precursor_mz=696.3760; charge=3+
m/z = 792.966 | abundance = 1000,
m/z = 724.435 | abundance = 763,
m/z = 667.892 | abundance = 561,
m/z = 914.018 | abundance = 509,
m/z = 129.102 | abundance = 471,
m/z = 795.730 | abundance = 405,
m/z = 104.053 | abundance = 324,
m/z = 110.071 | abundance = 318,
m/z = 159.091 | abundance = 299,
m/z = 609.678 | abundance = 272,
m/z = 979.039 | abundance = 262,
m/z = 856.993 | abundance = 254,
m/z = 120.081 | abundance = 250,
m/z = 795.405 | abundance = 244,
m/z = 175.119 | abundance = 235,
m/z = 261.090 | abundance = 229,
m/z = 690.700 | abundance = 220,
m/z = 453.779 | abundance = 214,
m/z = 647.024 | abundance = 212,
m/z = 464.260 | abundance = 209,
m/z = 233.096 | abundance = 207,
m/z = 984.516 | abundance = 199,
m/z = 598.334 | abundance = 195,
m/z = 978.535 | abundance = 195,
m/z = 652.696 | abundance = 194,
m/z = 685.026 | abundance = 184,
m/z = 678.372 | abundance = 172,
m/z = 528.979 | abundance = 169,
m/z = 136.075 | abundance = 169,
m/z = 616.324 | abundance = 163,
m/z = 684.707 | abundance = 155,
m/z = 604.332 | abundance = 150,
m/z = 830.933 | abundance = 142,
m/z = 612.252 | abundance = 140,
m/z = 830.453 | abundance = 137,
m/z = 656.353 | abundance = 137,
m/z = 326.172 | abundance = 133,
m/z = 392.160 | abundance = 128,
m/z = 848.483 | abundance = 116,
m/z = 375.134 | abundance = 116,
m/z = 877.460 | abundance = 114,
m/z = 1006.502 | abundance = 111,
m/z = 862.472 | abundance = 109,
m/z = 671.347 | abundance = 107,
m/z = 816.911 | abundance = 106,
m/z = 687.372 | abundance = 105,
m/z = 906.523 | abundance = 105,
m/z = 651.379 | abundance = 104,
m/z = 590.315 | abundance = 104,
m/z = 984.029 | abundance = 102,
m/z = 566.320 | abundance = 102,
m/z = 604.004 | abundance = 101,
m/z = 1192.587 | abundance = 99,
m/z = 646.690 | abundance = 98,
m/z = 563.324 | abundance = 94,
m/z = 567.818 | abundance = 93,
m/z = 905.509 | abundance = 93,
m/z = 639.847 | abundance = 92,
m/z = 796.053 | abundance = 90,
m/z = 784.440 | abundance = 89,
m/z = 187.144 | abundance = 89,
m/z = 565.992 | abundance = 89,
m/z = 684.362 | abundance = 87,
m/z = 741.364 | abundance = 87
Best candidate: MENQHLSLLDRVYTVLR
Estimated probability: 0.99
Modifications: none
Mass error: +3.3 ppm
Intensity explained: 50%
Bond coverage: 9 of 16
Source protein: YbjN domain-containing protein (Amuc_1940, B2UNN7)
Protein positions: 1-17
Precursor neutral mass: 2086.106 Da
Residues the ladder does not order: S7-D10, R11-V12, Y13-L16
Assignments:
104.053	imm(M)
110.071	imm(H)
136.075	imm(Y)
175.119	y1
233.096	a2
261.090	b2
375.134	b3
453.779	y7 2+
609.678	y15 3+
651.379	y5
652.696	y16 3+
667.892	y11 2+
690.700	parent-NH3 3+
724.435	y12 2+
792.966	y13 2+
848.483	y14-NH3 2+
856.993	y14 2+
905.509	y15-NH3 2+
914.018	y15 2+
978.535	y16 2+
979.039	y16 2+ 13C

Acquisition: Origin (species): Akkermansia muciniphila ATCC BAA-835. Sample conditions: strain: MucT (ATCC BAA-835); material: cells; medium: basal medium; treatment: vehicle control; time: 12 h. Digestion was done with trypsin. The spectra come from Orbitrap Exploris 480, and fragmentation was by HCD.